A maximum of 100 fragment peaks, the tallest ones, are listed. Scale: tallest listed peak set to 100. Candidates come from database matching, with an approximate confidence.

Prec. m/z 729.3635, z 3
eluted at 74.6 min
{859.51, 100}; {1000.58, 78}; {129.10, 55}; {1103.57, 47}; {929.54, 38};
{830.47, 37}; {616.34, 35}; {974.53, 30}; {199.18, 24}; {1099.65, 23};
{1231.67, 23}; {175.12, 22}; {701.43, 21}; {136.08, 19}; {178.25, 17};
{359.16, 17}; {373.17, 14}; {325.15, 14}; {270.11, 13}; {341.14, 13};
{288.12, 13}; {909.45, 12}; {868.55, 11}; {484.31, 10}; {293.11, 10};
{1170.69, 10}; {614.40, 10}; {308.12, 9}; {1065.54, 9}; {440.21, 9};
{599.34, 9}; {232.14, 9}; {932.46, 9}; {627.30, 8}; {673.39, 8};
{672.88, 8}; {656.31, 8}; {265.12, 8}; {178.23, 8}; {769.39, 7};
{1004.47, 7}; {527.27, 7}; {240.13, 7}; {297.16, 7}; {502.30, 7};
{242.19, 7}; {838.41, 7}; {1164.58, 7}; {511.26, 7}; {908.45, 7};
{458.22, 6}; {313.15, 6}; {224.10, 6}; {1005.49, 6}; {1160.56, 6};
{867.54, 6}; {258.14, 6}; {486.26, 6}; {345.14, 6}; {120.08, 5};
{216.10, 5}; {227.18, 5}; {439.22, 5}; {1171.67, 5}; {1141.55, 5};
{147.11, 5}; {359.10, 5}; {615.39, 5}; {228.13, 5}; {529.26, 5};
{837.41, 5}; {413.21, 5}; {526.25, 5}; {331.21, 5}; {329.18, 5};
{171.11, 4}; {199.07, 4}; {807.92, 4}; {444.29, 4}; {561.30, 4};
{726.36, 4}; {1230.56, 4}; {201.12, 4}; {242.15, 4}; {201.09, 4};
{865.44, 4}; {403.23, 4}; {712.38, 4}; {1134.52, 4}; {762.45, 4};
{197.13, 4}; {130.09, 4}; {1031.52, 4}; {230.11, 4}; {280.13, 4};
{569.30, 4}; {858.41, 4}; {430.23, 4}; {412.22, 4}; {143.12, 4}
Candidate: SGAEIDPDKIDIYLESHAGR
Confidence: fairly high, 90%
Mods: none
Formula: C94H148N26O34
Monoisotopic mass: 2185.0651 Da
Precursor mass error: +1.6 ppm
Explained intensity: 11%
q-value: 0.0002
From protein: Arginine biosynthesis bifunctional protein ArgJ (argJ, Q2RG63)
Residues: 327-346
Measured neutral mass: 2185.069 Da
Specificity: one end was not made by the enzyme
Order not shown by the fragments: S1-A3, D6-I10, S16-A18
Peak labels: 136.08 = immonium Y; 175.12 = y1+; 216.10 = b3+; 232.14 = y2+; 345.14 = b4+; 440.21 = b5-H2O+; 458.22 = b5+; 527.27 = y5+; 656.31 = y6+; 769.39 = y7+; 932.46 = y8+; 1141.55 = b11+; 1160.56 = y10+

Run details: Sample organism: Moorella thermoacetica ATCC 39073. Sample conditions: strain: ATCC 39073. Enzymatic digestion was performed using trypsin. Data were collected with HCD fragmentation on Orbitrap Fusion Lumos.